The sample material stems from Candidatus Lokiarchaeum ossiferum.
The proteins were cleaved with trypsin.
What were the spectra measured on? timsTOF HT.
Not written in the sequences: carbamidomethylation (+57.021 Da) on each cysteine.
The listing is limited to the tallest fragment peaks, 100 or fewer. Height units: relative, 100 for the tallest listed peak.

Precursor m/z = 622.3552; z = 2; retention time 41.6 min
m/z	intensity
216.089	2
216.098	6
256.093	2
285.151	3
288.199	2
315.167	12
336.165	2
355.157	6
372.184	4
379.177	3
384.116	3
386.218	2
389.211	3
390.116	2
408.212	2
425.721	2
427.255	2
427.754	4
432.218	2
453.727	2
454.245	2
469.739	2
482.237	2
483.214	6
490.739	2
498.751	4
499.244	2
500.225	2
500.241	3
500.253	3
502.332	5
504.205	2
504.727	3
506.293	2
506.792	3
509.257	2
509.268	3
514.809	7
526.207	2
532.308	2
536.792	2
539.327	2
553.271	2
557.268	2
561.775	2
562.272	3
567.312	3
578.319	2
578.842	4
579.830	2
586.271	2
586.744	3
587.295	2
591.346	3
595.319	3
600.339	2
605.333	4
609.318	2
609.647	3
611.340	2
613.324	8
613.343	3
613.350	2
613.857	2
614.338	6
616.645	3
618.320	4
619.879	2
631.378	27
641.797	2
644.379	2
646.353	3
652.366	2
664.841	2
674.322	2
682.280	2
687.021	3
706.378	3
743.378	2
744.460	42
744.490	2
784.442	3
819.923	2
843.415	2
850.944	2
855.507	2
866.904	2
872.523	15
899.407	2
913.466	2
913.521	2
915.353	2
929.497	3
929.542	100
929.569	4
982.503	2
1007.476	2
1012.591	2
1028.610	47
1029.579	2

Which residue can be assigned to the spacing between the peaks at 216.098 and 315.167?
The residue mass of valine (V) is 99.068, which matches the gap of 99.069.

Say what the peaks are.
y2 +IR = 288.20 | y4 +TI = 502.33 | y5 +E = 631.38 | y6 +I = 744.46 | y7 +Q = 872.52 | y8 +G = 929.54 | y9 +V = 1028.61 | y9^2 = 514.81 | y10^2 +Q = 578.84 | b2 +SQ = 216.10 | b3 +V = 315.17 | b4 +G = 372.18 | b5 +Q = 500.24 | b6 +I = 613.32 | b8 +ET = 843.42 | y7-NH3 = 855.51 | y7-H2O^2 = 427.75 | y9-NH3^2 = 506.29 | b4-NH3 = 355.16 | b5-H2O = 482.24 | b5-NH3 = 483.21 | b6-H2O = 595.32 | p-H2O^2 = 613.35 | y9-NH3^2 isotope = 506.79 | p-H2O^2 isotope = 613.86

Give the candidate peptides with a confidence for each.
1) SQVGQIETIIR (prob. 99%)

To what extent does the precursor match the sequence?
Calc. m/z 622.3539, error +2.1 ppm.

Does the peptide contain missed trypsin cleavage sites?
Zero missed sites.